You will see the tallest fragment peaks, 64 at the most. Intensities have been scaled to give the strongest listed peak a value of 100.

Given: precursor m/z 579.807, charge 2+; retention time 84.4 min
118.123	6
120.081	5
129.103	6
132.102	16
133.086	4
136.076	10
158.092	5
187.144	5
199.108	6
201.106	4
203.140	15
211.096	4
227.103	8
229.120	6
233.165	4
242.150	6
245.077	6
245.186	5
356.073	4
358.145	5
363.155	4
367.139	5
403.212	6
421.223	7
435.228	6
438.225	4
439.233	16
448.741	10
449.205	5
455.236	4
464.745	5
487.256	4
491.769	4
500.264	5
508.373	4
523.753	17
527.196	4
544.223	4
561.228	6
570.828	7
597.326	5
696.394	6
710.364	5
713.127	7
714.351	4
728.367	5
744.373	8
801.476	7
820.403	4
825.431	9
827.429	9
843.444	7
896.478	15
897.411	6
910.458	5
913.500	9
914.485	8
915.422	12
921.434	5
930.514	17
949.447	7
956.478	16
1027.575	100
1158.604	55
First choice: MPEEKLVEAL
ID confidence: 0.99
Close rivals: -
Modified residues: none; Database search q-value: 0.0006; Protein: Tudor-interacting repair regulator protein (NUDT16L1, Q9BRJ7); Residues: 183-192
Assignments: 132.102 = y1, 201.106 = a2, 203.140 = y2, 358.145 = b3, 597.326 = int. PEEKL, 696.394 = int. PEEKLV, 710.364 = b6-H2O, 728.367 = b6, 801.476 = y7, 827.429 = b7, 913.500 = y8-NH3, 930.514 = y8, 956.478 = b8, 1027.575 = y9, 1158.604 = precursor

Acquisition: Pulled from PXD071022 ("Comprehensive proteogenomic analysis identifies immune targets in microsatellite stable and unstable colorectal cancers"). The material is from Homo sapiens. The sample: material: primary tumor tissue (rectum); clinical group: rectum adenocarcinoma; extract: HLA class I peptides (W6/32 immunoprecipitation). The peptides under study were measured in the absence of a protease digestion step. Mass spectrometer used: Orbitrap Ascend.